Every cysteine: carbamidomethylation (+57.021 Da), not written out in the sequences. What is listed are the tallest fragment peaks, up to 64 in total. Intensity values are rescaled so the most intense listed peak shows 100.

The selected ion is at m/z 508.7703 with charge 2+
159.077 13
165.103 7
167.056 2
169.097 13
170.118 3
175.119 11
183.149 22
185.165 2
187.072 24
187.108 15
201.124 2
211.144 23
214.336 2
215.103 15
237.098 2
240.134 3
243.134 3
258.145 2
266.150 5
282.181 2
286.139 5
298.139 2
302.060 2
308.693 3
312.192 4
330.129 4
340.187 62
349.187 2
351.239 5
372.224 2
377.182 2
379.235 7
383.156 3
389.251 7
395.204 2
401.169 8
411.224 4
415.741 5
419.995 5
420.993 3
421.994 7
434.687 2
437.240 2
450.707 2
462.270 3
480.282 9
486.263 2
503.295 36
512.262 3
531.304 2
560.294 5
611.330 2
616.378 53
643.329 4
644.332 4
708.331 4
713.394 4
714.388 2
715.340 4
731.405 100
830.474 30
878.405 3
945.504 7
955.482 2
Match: ADVDLNK(+86.04)R, probability 90%
Modified residues: hydroxyisobutyrylation on K7 | Chemical formula: C42H73N13O16 | Monoisotopic mass: 1015.5298 Da | Precursor mass error: -3.7 ppm | Intensity explained: 58% | Order not shown by the fragments: none
What each peak is:
731.405: y5
616.378: y4
503.295: y3
830.474: y6
187.072: b2
215.103: DV internal
187.108: DV-CO internal
159.077: a2
175.119: y1
401.169: b4
945.504: y7
389.251: y2
286.139: b3
415.741: y6 2+
713.394: y5-H2O
330.129: DVD internal
383.156: b4-H2O
308.693: y4 2+
258.145: a3
486.263: y3-NH3
372.224: y2-NH3

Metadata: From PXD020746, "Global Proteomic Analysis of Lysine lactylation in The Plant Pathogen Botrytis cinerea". Experimental condition: organism: Botrytis cinerea; strain: B05.10; material: mycelium; genotype: wild type; medium: YEPD; extract: anti-lactyllysine enriched tryptic peptides. The digest was prepared with trypsin. Spectra were recorded on Q Exactive HF using HCD fragmentation.